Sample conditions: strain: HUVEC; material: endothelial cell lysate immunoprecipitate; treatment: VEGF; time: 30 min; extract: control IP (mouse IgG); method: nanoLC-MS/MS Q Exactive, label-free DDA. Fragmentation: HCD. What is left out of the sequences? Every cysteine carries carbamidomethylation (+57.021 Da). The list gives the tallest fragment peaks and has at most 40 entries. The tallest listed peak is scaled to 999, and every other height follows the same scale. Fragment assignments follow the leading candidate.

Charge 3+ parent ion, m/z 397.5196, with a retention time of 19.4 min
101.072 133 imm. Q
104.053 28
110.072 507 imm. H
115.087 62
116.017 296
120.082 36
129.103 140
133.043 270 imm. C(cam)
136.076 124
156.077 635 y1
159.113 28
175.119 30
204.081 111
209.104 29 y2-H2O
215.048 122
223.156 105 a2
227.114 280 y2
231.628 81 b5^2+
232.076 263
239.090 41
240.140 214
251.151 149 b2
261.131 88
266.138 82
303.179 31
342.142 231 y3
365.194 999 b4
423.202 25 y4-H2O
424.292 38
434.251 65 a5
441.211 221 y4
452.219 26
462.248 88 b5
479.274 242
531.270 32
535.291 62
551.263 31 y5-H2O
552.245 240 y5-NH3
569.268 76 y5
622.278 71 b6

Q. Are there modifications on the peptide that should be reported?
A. No, none to report.

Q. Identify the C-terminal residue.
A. H (histidine).

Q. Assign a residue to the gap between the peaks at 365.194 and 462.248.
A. The residue mass of proline (P) is 97.053, which matches the gap of 97.054.

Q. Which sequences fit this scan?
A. HLGGPCQVDAH, probability 99%

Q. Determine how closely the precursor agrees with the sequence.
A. Taking 397.5172 as the calculated m/z, the error equals +6.0 ppm.

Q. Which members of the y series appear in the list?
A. y1, y2, y3, y4 and y5.

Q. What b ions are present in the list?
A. b2, b4, b5 and b6.

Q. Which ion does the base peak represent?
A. The ion at m/z 365.194 is b4, corresponding to the first 4 residues (HLGG), charge 1+.